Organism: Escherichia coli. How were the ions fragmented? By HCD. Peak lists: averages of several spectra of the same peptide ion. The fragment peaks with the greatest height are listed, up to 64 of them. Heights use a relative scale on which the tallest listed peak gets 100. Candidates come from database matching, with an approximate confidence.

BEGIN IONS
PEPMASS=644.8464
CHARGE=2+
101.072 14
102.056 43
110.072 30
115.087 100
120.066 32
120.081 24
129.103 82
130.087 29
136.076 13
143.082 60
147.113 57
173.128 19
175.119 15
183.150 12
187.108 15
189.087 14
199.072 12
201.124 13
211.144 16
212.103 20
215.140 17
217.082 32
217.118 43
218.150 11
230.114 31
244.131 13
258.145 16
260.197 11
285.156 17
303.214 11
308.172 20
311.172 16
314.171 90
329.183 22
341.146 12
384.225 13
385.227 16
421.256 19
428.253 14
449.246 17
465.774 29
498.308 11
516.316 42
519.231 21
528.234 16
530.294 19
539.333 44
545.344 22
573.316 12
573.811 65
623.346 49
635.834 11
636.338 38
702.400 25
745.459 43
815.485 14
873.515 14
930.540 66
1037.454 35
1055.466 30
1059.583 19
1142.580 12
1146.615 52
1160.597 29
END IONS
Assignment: (+43.01)-VSEGQTVRLEK (very strong)
Theoretical neutral mass: 1287.6783 Da | Cleavages seen: 7 of 10 | Protein: Large ribosomal subunit protein bL21 (rplU, P0AG48) | Location: 14-24 | Order not shown by the fragments: T6-V7, R8-E10
What each peak is: a1 at 115.09 | y1-H2O at 129.10 | y8 at 930.54 | y10²⁺ at 573.81 | b1 at 143.08 | y1 at 147.11 | y10 at 1146.62 | imm E at 102.06 | y6 at 745.46 | p-NH3²⁺ at 636.34 | int SE at 217.08 | b2 at 230.11 | y1-NH3 at 130.09 | y8²⁺ at 465.77 | int QTV at 329.18 | y4 at 545.34 | b2-H2O at 212.10 | y9 at 1059.58 | y9²⁺ at 530.29 | int TV-CO at 173.13 | int QTV-H2O at 311.17 | y2-H2O at 258.15 | y7 at 873.52 | y7-H2O²⁺ at 428.25 | int SE-CO at 189.09 | imm Q at 101.07 | int TV at 201.12 | b10 at 1142.58 | b3-H2O at 341.15 | int SE-H2O at 199.07 | int VRLE at 498.31